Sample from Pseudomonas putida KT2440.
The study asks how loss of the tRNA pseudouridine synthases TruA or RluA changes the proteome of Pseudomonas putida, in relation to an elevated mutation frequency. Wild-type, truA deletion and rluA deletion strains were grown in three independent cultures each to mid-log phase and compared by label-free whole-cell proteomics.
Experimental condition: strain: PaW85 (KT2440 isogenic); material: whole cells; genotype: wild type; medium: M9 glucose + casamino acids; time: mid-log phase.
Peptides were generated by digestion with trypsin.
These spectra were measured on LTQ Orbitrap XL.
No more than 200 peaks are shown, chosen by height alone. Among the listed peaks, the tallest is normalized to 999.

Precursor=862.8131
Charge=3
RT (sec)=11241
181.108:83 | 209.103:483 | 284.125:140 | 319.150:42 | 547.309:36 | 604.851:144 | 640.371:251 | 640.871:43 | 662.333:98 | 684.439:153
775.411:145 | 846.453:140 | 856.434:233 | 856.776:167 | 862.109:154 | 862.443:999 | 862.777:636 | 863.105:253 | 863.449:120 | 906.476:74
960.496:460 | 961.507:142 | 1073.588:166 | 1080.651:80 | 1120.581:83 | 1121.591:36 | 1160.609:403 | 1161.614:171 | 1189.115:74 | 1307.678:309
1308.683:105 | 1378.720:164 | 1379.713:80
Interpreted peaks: y5 547.309; y6 +D 662.333; y7 +L 775.411; y8 +A 846.453; y9 +N 960.496; y10 +L 1073.588; y11 +S 1160.609; y12 +F 1307.678; y13 +A 1378.720; b7 684.439; b11 1080.651; b12²⁺ +Q 604.851; b13²⁺ +A 640.371; int. PAD 284.125; b13²⁺ iso1 640.871; y9 iso1 961.507; y11 iso1 1161.614; y12 iso1 1308.683; y13 iso1 1379.713
Proposed peptide: AKGSLKVPADIQAFSLNALDVEATK
Probability: 0.90
Modifications: none; Molecular formula: C115H192N30O37; Mass error: +4.3 ppm; Explained intensity: 48%; Bond coverage: 11 of 24; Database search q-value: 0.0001; Protein: Saccharopine dehydrogenase (PP_2928, Q88IS1); Species: Pseudomonas putida; Stretches of unproven order: A1-V7, P8-I11, V21-K25